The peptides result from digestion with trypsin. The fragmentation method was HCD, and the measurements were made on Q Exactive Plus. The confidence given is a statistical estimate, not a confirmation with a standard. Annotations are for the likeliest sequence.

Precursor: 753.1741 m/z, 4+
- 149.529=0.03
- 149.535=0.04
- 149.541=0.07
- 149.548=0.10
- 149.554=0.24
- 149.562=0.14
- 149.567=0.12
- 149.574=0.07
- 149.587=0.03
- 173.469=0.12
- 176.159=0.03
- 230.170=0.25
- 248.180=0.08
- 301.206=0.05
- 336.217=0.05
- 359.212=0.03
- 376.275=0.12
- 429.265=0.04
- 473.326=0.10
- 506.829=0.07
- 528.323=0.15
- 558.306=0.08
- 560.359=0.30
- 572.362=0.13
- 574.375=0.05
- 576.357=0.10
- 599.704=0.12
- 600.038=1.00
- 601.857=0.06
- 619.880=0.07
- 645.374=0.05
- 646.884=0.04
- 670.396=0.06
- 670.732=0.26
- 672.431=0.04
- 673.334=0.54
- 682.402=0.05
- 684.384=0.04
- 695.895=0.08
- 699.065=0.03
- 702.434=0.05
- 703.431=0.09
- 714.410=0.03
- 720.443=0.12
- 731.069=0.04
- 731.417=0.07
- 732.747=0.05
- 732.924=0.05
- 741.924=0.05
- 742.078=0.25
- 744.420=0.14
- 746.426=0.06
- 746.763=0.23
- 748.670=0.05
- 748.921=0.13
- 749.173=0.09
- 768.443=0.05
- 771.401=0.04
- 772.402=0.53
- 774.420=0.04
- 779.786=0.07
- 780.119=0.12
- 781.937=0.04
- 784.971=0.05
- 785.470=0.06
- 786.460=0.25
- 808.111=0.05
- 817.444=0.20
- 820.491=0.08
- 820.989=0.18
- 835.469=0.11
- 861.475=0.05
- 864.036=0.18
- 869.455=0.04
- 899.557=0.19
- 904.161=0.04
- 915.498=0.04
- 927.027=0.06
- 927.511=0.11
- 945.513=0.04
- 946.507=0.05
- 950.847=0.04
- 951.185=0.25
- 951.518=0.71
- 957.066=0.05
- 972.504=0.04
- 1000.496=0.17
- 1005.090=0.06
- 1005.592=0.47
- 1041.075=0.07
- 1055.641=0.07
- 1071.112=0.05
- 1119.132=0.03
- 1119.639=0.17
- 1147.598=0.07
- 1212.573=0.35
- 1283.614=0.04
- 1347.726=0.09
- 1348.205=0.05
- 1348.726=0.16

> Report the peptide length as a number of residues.
Its length is 19 residues.

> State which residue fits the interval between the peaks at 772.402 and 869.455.
The step is 97.053; proline (P) has residue mass 97.053 and matches it.

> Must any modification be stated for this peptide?
Yes, list a TMT 6/10/11-plex tag on the N-terminus, a TMT 6/10/11-plex tag on K12, a TMT 6/10/11-plex tag on K13 and a TMT 6/10/11-plex tag on K19.

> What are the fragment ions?
mz,ion
600.038,y10+++
673.334,b4
772.402,b5
1005.592,y12++
1212.573,b9
560.359,y3
670.732,y12+++
230.170,tag ion
786.460,y5
742.078,b14+++
746.763,y14+++
817.444,b16+++
899.557,y10++
864.036,y9++
1000.496,b7
1119.639,y14++
748.921,precursor-NH3++++
376.275,y1
780.119,y15+++ 13C
576.357,y9+++
749.173,precursor-NH3++++ 13C
558.306,b3
779.786,y15+++
957.066,y11++
1071.112,y13++
301.206,b1
768.443,y5-H2O
748.670,precursor-H2O++++
1283.614,b10
429.265,b2
915.498,y6
869.455,b6
972.504,a7
714.410,y13+++
699.065,b13+++

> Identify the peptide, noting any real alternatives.
1) [TMT6plex]-AQEDVPMPDAPK[TMT6plex]K[TMT6plex]EPEPSK[TMT6plex] (prob. 98%)

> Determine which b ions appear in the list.
b1, b2, b3, b4, b5, b6, b7, b9, b10, b13, b14 and b16.

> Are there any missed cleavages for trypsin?
2; cleavage was missed after K12 and K13.

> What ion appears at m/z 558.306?
m/z 558.306 is due to b3, that is, the first 3 residues (AQE), charge 1+.

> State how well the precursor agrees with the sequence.
We calculate m/z 753.1739, so the error is +0.3 ppm.